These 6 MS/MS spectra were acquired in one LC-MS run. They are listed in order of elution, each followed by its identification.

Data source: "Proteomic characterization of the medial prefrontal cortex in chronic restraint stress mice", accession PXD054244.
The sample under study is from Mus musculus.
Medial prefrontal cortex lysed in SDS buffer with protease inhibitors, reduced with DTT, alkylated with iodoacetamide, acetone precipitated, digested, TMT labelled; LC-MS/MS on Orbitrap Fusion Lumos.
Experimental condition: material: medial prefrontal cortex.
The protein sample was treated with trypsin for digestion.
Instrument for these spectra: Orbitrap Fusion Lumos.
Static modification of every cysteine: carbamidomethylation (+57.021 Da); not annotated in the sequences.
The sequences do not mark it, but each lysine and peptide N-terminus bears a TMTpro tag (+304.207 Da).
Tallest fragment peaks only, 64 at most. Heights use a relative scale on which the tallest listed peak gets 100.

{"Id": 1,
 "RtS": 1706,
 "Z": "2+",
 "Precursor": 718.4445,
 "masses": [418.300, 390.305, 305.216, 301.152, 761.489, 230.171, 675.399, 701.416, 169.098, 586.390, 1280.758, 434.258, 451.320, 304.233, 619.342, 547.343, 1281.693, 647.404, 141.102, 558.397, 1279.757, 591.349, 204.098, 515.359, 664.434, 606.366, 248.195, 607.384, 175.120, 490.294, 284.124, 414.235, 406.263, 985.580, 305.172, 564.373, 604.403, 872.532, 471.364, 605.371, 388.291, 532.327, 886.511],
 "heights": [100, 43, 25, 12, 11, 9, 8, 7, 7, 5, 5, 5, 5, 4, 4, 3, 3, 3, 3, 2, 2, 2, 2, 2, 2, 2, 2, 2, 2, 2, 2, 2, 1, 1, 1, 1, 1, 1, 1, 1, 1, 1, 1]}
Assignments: intact tag at 305.216; a1 at 406.263; b1 at 434.258; y1 at 451.320; b2 at 547.343; a3 at 647.404; y4 at 664.434; b3 at 675.399; y5 at 761.489; y6-17 at 872.532; b6 at 886.511; b7 at 985.580
Hits: {"ELQPGGVK": "90%"}
Modifications: only the fixed ones
Elemental formula: C52[13C]14H112N12[15N]4O18
Theoretical neutral mass: 1434.8692 Da
Precursor mass error: +3.7 ppm
Source protein: 480-kDa ankyrinG (Ank3, W6PPR4)
Protein's organism: Mus musculus
Neutral mass: 1434.874 Da

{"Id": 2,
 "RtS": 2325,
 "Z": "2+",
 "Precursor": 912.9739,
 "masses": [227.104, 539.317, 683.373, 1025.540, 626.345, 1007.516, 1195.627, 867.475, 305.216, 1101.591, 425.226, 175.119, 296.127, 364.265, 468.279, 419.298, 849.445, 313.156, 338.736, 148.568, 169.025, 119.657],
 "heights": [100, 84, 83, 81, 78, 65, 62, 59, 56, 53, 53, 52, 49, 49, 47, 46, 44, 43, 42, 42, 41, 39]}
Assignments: internal PE at 227.104; intact tag at 305.216; b1 at 468.279; b2 at 539.317; b3 at 626.345; b4 at 683.373; b6-18 at 849.445; b8-18 at 1007.516; b8 at 1025.540; b10 at 1195.627
Hits: {"YASGPSASLGGPESAVA": "90%"}
Modifications: only the fixed ones
Elemental formula: C73[13C]7H126N18[15N]2O28
Theoretical neutral mass: 1823.9226 Da
Precursor mass error: +5.8 ppm
Source protein: Plectin (Plec, Q9QXS1)
Protein's organism: Mus musculus
Neutral mass: 1823.933 Da

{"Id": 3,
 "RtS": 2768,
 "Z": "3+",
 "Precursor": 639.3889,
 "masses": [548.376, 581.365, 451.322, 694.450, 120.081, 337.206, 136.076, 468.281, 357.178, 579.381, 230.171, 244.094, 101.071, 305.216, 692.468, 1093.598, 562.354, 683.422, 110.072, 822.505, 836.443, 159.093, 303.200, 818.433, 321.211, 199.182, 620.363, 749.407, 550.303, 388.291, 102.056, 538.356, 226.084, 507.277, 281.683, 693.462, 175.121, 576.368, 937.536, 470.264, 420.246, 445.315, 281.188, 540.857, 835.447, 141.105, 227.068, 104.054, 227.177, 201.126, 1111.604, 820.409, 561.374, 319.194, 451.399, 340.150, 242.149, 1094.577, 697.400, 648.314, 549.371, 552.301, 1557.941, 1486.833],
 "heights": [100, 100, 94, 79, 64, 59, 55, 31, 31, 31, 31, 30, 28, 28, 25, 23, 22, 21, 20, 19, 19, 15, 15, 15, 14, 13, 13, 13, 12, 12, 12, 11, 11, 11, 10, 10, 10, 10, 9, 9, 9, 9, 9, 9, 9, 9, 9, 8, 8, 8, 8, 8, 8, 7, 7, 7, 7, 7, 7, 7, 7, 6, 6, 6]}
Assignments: Imm-Q at 101.071; Imm-Y at 136.076; y2-17^2 at 281.683; intact tag at 305.216; internal IQD at 357.178; y1 at 451.322; b1 at 468.281; internal LIQD at 470.264; y2-18 at 561.374; y2-17 at 562.354; y2 at 579.381; b2 at 581.365; y3 at 692.468; b3 at 694.450; b4 at 822.505; b5 at 937.536; b7-18 at 1093.598; b7-17 at 1094.577; b7 at 1111.604
Hits: {"YLIQDSSILQK": "99%"}
Modifications: only the fixed ones
Elemental formula: C75[13C]14H148N16[15N]4O25
Theoretical neutral mass: 1915.1276 Da
Precursor mass error: +9.0 ppm
Source protein: Rapamycin-insensitive companion of mTOR (Rictor, Q6QI06)
Protein's organism: Mus musculus
Neutral mass: 1915.145 Da

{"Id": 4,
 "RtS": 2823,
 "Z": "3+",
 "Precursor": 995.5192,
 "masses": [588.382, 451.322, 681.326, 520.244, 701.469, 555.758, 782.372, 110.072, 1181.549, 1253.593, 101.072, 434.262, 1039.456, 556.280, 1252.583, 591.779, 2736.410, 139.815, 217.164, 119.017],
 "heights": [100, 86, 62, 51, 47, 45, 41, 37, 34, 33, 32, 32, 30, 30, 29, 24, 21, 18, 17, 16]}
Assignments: Imm-Q at 101.072; Imm-H at 110.072; b1 at 434.262; y1 at 451.322; y2 at 588.382; b3 at 681.326; y3 at 701.469; b4 at 782.372; b6 at 1039.456; b8 at 1181.549; b9 at 1252.583; b9 iso1 at 1253.593
Hits: {"ESCTQEAAALQQQYEEILHK": "90%"}
Modifications: only the fixed ones
Elemental formula: C116[13C]14H208N30[15N]4O43S
Theoretical neutral mass: 2983.5206 Da
Precursor mass error: +5.1 ppm
Source protein: Nesprin-1 (Syne1, Q6ZWR6)
Protein's organism: Mus musculus
Neutral mass: 2983.536 Da

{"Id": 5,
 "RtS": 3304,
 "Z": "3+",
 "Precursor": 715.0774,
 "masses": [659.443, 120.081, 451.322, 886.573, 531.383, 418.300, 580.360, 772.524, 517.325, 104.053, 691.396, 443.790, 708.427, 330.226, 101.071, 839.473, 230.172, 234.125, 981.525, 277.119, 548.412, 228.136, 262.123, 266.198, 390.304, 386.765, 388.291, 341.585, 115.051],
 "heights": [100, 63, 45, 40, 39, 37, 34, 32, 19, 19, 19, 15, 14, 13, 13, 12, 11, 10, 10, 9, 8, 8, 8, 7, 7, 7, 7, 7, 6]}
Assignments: Imm-Q at 101.071; Imm-M at 104.053; Imm-F at 120.081; internal LN at 228.136; internal FE at 277.119; a1 at 390.304; b1 at 418.300; y1 at 451.322; b2 at 531.383; y2 at 580.360; b3 at 659.443; y3-17 at 691.396; y3 at 708.427; b4 at 772.524; y4 at 839.473; b5 at 886.573; y6 at 981.525
Hits: {"ILQLNFEAAMQEK": "99%"}
Modifications: only the fixed ones
Elemental formula: C84[13C]14H161N19[15N]4O27S
Theoretical neutral mass: 2142.2004 Da
Precursor mass error: +4.6 ppm
Source protein: Dedicator of cytokinesis protein 9 (Dock9, Q8BIK4)
Protein's organism: Mus musculus
Neutral mass: 2142.210 Da

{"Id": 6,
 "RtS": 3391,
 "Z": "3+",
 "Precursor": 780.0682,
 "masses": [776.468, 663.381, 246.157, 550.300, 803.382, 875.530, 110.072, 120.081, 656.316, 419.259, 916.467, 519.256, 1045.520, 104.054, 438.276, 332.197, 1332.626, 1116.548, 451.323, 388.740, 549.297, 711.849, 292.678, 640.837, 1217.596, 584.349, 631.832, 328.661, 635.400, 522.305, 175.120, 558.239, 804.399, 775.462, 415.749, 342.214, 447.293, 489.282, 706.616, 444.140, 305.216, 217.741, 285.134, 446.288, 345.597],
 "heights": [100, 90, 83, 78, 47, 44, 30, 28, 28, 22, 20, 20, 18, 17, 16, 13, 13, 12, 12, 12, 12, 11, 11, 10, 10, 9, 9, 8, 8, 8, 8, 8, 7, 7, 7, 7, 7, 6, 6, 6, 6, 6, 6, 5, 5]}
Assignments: Imm-M at 104.054; Imm-H at 110.072; Imm-F at 120.081; y1 at 175.120; y2 at 246.157; internal FH at 285.134; intact tag at 305.216; y6^2 at 328.661; b1 at 419.259; y5 at 519.256; a2 at 522.305; b2 at 550.300; y6 at 656.316; b3 at 663.381; b4 at 776.468; y7 at 803.382; b5 at 875.530; y8 at 916.467; y9 at 1045.520; y10 at 1116.548; y11 at 1217.596; y12 at 1332.626
Hits: {"NMLLVMDTAEIFHSADAR": "99%"}
Modifications: only the fixed ones
Elemental formula: C95[13C]7H165N25[15N]2O31S2
Theoretical neutral mass: 2337.1782 Da
Precursor mass error: +2.0 ppm
Source protein: Golgi-specific brefeldin A-resistance guanine nucleotide exchange factor 1 (Gbf1, Q6DFZ1)
Protein's organism: Mus musculus
Neutral mass: 2337.183 Da